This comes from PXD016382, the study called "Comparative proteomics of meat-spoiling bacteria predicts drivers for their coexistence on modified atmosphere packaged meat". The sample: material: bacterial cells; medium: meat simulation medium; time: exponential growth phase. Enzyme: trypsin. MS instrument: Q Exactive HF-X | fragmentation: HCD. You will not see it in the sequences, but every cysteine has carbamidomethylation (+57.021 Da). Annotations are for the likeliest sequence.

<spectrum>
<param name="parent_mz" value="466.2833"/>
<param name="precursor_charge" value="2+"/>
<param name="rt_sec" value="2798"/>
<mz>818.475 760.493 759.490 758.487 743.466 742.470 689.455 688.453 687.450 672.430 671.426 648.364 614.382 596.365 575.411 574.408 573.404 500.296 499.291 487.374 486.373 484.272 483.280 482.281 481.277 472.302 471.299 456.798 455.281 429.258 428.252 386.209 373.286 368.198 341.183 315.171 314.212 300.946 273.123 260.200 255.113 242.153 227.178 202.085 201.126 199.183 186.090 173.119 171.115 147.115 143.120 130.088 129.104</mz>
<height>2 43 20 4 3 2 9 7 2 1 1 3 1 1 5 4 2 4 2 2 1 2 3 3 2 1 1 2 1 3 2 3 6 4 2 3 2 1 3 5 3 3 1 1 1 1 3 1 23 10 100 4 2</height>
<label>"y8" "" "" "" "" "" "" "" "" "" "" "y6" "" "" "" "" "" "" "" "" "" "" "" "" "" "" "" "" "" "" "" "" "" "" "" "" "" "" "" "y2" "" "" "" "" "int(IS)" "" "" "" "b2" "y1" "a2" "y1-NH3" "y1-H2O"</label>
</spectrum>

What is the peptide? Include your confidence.
LGISVDSLK (99%)

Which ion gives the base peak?
Peak at m/z 143.120, assigned a2: the first 2 residues (LG), charge 1+, minus CO.

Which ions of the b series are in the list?
b2.